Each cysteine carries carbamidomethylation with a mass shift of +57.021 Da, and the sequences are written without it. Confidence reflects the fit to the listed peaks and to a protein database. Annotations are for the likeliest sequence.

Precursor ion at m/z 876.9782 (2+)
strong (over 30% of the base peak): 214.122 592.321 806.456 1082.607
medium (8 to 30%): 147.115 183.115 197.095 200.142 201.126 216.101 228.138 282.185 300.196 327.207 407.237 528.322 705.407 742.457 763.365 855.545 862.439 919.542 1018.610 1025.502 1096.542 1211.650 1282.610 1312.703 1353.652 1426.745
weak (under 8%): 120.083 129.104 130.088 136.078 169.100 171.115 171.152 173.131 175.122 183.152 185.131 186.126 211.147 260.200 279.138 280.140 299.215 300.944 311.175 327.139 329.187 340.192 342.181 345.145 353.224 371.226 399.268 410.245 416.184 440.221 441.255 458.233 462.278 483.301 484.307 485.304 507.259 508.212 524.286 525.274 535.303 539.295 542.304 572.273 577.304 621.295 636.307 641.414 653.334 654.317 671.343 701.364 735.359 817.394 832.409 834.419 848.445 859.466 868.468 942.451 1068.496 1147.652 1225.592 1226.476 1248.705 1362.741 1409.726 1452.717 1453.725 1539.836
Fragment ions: y1 = 147.115, y2 = 260.200, y3 = 407.237, y4 = 535.303, y5 = 592.321, y6 = 705.407, y7 = 806.456, y8 = 919.542, y9 = 1082.607, y10 = 1211.650, y11 = 1312.703, y12 = 1426.745, y13 = 1539.836, b2 = 214.122, b3 = 327.207, b4 = 441.255, b5 = 542.304, b6 = 671.343, b7 = 834.419, y1-H2O = 129.104, y1-NH3 = 130.088, y5-CH4SO = 528.322, y7-CH4SO = 742.457, y8-CH4SO = 855.545, y9-CH4SO = 1018.610, y10-CH4SO = 1147.652, y11-CH4SO = 1248.705, y12-CH4SO = 1362.741, y12-NH3 = 1409.726, b2-NH3 = 197.095, b5-H2O = 524.286, b5-NH3 = 525.274, b6-H2O = 653.334, b6-NH3 = 654.317, a2 = 186.126, a3 = 299.215, parent-NH3²⁺ = 868.468, LG internal = 171.115, NI-CO internal = 200.142, NT internal = 216.101, NI internal = 228.138, INT-H2O internal = 311.175, INT internal = 329.187, NIN internal = 342.181, NTE internal = 345.145, INTE internal = 458.233, NTEY internal = 508.212, Y immonium = 136.078
Interpretation: VNINTEYITLGQM(ox)LK, probability 0.99
Modified residues: oxidation on M13
Molecular formula: C77H129N19O25S
Matched intensity: 64%
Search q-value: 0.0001
Observed mass: 1751.942 Da
Residues the ladder does not order: V1-N2

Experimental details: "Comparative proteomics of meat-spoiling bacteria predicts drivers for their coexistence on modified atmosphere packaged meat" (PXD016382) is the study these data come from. Peptides were generated by digestion with trypsin. Spectra from Q Exactive HF-X, fragmentation method HCD.